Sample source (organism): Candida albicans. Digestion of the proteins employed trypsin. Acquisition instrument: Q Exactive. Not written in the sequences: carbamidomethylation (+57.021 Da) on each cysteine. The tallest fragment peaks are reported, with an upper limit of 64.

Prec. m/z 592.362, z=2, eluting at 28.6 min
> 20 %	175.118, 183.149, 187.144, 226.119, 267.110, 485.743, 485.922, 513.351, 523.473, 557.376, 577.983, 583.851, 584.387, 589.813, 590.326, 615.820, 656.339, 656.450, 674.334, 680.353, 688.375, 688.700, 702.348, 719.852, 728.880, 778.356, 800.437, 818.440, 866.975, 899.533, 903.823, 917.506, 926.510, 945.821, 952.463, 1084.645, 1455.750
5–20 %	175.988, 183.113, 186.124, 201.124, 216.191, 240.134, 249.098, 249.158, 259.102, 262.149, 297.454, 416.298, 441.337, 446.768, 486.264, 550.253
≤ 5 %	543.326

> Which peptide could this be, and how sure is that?
VGKNEVAVVLR [near certain]

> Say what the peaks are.
175.118: y(1)
557.376: y(5)
656.450: y(6)
899.533: y(8)
1084.645: y(10)
583.851: parent-NH3(2+)

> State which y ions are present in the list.
y1, y5, y6, y8 and y10.